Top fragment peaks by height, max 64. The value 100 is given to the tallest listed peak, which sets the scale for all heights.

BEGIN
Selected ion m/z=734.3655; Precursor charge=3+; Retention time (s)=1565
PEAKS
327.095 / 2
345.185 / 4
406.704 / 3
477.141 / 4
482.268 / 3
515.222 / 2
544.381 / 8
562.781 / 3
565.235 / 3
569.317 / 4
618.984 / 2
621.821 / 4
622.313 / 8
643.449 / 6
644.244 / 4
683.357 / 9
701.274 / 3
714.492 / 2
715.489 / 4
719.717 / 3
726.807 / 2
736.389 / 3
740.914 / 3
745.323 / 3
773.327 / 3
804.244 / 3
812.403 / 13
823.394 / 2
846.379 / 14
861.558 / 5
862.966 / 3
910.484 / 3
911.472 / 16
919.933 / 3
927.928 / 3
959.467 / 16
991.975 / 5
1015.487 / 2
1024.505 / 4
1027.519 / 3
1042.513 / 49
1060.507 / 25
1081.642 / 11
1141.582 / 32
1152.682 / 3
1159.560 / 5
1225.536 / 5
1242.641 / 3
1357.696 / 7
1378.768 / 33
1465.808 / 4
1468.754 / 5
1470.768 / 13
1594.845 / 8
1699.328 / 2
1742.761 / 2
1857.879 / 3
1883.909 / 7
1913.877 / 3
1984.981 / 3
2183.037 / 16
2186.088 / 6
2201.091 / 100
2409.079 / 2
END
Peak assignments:
- y5, 569.317
- y6 +N, 683.357
- y7 +E, 812.403
- y7++, 406.704
- y8 +V, 911.472
- y9 +M, 1042.513
- y10 +V, 1141.582
- y11 +T, 1242.641
- y11++, 621.821
- b6, 745.323
- b7 +T, 846.379
- b8 +I, 959.467
- b9 +T, 1060.507
- b10 +V, 1159.560
- b17, 1913.877
- y9-H2O, 1024.505
- y10-NH3++, 562.781
- b16-H2O++, 919.933
- precursor, 2201.091
Best hit: (cam)-MRPSTDTITVMVENSHGLR (tentative, 50%) / MRPSTD(cam)TITVMVENSHGLR (speculative, 10%) / M(cam)RPSTDTITVMVENSHGLR (speculative, 5%)
Positional isomers that this scan does not fully resolve.
Precursor neutral mass: 2200.075 Da

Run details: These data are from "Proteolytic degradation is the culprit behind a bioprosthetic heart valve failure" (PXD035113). Sample: Homo sapiens. The study asks which factors drive structural valve deterioration of bioprosthetic heart valves fixed with ethylene glycol diglycidyl ether (EGDE) instead of glutaraldehyde. Proteomes of EGDE-treated bioprosthetic valves explanted because of structural valve deterioration were compared with native aortic valves excised for calcific aortic valve disease. Leaflet tissue homogenised in T-PER with protease inhibitors, acetone precipitation, urea, DTT/iodoacetamide, trypsin digestion, C18 ZipTip desalting; nanoUHPLC C18 (Bruker Fifteen column), timsTOF Pro DDA-PASEF, positive mode. The digest was prepared with trypsin.